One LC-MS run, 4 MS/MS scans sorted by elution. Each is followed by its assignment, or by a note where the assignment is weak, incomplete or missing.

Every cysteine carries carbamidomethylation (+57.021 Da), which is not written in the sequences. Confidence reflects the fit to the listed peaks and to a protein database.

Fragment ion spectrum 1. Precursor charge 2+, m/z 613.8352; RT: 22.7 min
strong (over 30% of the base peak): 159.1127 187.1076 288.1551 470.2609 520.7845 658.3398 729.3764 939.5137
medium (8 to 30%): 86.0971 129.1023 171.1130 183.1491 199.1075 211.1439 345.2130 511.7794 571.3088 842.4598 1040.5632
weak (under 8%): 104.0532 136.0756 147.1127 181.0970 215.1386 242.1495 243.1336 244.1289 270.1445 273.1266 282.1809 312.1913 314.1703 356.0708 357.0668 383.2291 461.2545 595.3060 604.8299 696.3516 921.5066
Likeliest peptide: SVTPLASPEPTK, 99%
Theoretical neutral mass: 1225.6554 Da; Source protein: 6-phosphofructo-2-kinase/fructose-2,6-bisphosphatase 3 (PFKFB3, Q16875); Precursor neutral mass: 1225.656 Da
Explained peaks: y9^2 (470.2609), y9 (939.5137), b2 (187.1076), a2 (159.1127), y7 (729.3764), y10^2 (520.7845), y6 (658.3398), b3 (288.1551), y8 (842.4598), y5 (571.3088), int. PL-CO (183.1491), int. PL (211.1439), y3 (345.2130), y10 (1040.5632), immonium L/I (86.0971), y10-H2O^2 (511.7794), int. TP (199.1075), y1-H2O (129.1023), int. TP-CO (171.1130), int. PLASPE (595.3060), int. TPL (312.1913), y1 (147.1127), int. PLA (282.1809), precursor-H2O^2 (604.8299), y9-H2O^2 (461.2545), int. TP-H2O (181.0970), b3-H2O (270.1445), int. TPLA (383.2291), y9-H2O (921.5066)

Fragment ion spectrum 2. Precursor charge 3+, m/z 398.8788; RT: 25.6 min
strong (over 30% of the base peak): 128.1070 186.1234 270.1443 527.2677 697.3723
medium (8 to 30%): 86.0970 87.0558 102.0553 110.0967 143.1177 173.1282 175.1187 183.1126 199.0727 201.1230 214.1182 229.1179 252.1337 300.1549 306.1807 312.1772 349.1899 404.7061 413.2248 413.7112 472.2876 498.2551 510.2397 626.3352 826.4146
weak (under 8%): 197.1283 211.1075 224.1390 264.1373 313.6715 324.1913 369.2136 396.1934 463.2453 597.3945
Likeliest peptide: [Acetyl]-LNVEAVNTHR, 99%
Theoretical neutral mass: 1193.6153 Da; Precursor neutral mass: 1193.615 Da
Explained peaks: a1 (128.1070), y4 (527.2677), y6 (697.3723), b2 (270.1443), int. NV-CO (186.1234), immonium L/I (86.0970), y7 (826.4146), y3 (413.2248), y1 (175.1187), y5 (626.3352), int. VE-CO (201.1230), int. VE (229.1179), y7-H2O^2 (404.7061), int. NV (214.1182), y2 (312.1772), immonium N (87.0558), y6^2 (349.1899), int. VEA (300.1549), b4 (498.2551), y4-NH3 (510.2397), immonium E (102.0553), b2-H2O (252.1337), y7^2 (413.7112), b3 (369.2136), y8^2 (463.2453), y5^2 (313.6715), int. VE-H2O (211.1075), y4^2 (264.1373)

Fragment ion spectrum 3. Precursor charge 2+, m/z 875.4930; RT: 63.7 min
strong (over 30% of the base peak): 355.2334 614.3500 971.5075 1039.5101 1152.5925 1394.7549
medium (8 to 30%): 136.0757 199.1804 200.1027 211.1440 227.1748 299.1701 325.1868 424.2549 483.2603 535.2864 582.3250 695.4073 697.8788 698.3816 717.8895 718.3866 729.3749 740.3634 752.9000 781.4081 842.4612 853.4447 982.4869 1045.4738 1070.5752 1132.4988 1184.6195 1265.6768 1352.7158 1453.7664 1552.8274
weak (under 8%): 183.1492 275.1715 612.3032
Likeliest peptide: LLQPLNVEIDPEIQK at M+1, 90%
Theoretical neutral mass: 1747.9720 Da; Source protein: Keratin, type II cytoskeletal 1 (KRT1, P04264); Precursor neutral mass: 1748.971 Da (M+1 peak)
Explained peaks: y5 (614.3500), y12 (1394.7549), b3 (355.2334), y8 (971.5075), y12^2 M+1 (698.3816), b2 (227.1748), y7 (842.4612), a2 (199.1804), y6 (729.3749), y12^2 (697.8788), y13-H2O^2 (752.9000), y10 (1184.6195), int. PLN (325.1868), y9 (1070.5752), int. PL (211.1440), int. PLNV (424.2549), int. PL-CO (183.1492), y2 (275.1715)

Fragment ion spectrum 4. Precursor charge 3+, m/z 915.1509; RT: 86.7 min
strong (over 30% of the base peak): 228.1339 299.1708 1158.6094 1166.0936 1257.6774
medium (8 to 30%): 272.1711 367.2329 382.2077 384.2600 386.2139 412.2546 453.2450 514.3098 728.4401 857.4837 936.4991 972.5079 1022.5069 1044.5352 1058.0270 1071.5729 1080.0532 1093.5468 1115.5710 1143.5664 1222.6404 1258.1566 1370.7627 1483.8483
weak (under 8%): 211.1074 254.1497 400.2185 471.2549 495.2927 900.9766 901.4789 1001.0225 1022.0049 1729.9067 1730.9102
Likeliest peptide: INALTAASEAACLIVSVDETIKNPRS, 60%
Precursor neutral mass: 2742.431 Da
Explained peaks: b3 (299.1708), y10 (1158.6094), b2 (228.1339), b4 (412.2546), a4 (384.2600), y16^2 (901.4789), y15 (1730.9102), b2-NH3 (211.1074), int. NALT (400.2185), b5-H2O (495.2927)

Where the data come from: The sample analysed here came from Homo sapiens. The study maps TNF-alpha signaling in A549 human lung carcinoma cells using SILAC-based quantitative proteomics: a phosphoproteome time course, ubiquitin remnant (diGly) profiling after 5 and 15 min TNF-alpha, and temporal pull-downs of the FLAG-TNF receptor signaling complex. A further SILAC pull-down compares the complex after SPATA2 knockdown with control siRNA. Each run holds a mix of SILAC-labelled conditions. Conditions of this sample: strain: A549; material: cells; treatment: TNF-alpha; extract: FLAG-TNF receptor complex pull-down, in-gel digestion; method: SILAC labelling; fraction: 5. Fragmentation was done with HCD.